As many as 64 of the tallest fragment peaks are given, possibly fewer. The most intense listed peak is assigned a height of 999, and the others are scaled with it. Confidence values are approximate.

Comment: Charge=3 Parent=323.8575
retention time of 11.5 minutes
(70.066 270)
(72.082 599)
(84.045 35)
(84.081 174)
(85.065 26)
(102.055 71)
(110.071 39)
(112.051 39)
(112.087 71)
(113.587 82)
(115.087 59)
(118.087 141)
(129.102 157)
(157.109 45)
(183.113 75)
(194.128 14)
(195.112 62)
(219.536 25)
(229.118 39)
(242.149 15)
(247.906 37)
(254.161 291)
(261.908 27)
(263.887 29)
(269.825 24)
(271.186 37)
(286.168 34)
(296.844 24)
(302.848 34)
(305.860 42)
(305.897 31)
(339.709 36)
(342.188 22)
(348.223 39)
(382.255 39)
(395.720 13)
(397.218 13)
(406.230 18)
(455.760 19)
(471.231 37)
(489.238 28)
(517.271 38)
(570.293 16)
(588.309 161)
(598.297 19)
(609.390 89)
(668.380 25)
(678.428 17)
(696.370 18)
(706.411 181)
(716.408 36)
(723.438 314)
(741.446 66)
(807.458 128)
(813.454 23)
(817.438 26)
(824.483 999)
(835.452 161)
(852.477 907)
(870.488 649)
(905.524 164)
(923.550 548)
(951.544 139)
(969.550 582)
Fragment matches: y1+ = 118.09; y4+ = 517.27; y5+ = 588.31; y6+ = 716.41; y7+ = 813.45; b2+ = 254.16; b3+ = 382.26; b5+ = 609.39; b6+ = 723.44; b7+ = 852.48; y2-H2O+ = 229.12; y5-H2O+ = 570.29; b6-NH3+ = 706.41; b7-NH3+ = 835.45; a7+ = 824.48; parent+ = 969.55; internal ARN = 342.19; internal ARNE = 471.23; imm(P) = 70.07; imm(V) = 72.08; imm(E-H2O) = 84.05; imm(K-NH3) = 84.08; imm(E) = 102.06; imm(R-NH3) = 112.09
Top candidate: RPKARNEV
Conf.: 99%
Modifications: none
Elemental formula: C40H72N16O12
Precursor mass error: -0.9 ppm
Explained intensity: 64%
Backbone bonds with an ion: 7 of 7
Precursor neutral mass: 968.551 Da
Order taken from the database: none

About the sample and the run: Origin (species): Homo sapiens. Recorded for this sample: extract: MHC class I immunoprecipitated peptides. Sample preparation did not include digestion with a protease. These spectra were measured on orbitrap.